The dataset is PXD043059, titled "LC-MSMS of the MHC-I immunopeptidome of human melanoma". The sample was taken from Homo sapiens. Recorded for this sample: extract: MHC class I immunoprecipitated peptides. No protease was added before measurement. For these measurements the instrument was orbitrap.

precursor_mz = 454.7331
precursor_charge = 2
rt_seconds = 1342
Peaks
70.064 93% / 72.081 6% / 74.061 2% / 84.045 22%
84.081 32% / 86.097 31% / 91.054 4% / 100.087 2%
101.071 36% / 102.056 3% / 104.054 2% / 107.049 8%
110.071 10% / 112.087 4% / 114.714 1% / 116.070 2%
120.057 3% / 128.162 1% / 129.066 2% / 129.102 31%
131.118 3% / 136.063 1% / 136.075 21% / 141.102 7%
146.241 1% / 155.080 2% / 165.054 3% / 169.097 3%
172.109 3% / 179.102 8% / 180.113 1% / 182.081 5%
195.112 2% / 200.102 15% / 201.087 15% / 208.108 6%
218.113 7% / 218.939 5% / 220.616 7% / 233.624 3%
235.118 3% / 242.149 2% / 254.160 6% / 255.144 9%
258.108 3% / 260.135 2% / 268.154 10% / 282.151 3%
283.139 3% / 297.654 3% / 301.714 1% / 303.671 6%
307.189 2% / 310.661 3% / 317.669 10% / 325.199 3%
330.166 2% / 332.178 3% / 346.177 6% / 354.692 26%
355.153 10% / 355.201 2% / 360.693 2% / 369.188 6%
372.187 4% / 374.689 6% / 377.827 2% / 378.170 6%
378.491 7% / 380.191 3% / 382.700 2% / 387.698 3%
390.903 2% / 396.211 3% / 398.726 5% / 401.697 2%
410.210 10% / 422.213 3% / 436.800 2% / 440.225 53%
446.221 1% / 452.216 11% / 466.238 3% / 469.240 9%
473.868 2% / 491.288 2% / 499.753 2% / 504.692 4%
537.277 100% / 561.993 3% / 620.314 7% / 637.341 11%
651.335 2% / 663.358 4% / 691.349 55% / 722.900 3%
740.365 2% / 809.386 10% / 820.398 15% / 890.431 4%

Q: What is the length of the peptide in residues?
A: Residues: 9.

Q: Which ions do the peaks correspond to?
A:
* 218.113 = y2
* 372.187 = y4
* 469.240 = y5
* 740.365 = y7
* 169.097 = b2
* 325.199 = b3
* 440.225 = b4
* 220.616 = b4^2+
* 537.277 = b5
* 317.669 = b6^2+
* 691.349 = b7
* 346.177 = b7^2+
* 410.210 = b8^2+
* 200.102 = y2-18
* 201.087 = y2-17
* 258.108 = y3-17
* 452.216 = y5-17
* 820.398 = y8-17
* 307.189 = b3-18
* 422.213 = b4-18
* 260.135 = b5-18^2+
* 401.697 = b8-17^2+
* 141.102 = a2
* 663.358 = a7
* 446.221 = prec-17^2+
* 155.080 = internal PG
* 195.112 = internal PP
* 254.160 = internal PR
* 283.139 = internal PGQ
* 369.188 = internal PRD
* 380.191 = internal PPGQ
* 466.238 = internal PRDP
* 620.314 = internal PRDPPG
* 70.064 = immonium P
* 84.045 = immonium Q-17
* 101.071 = immonium Q
* 112.087 = immonium R-17

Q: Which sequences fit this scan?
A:
1. APRDPPGQA [99%]

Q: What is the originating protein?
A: Active regulator of SIRT1 (RPS19BP1, Q86WX3), residues 18 to 26.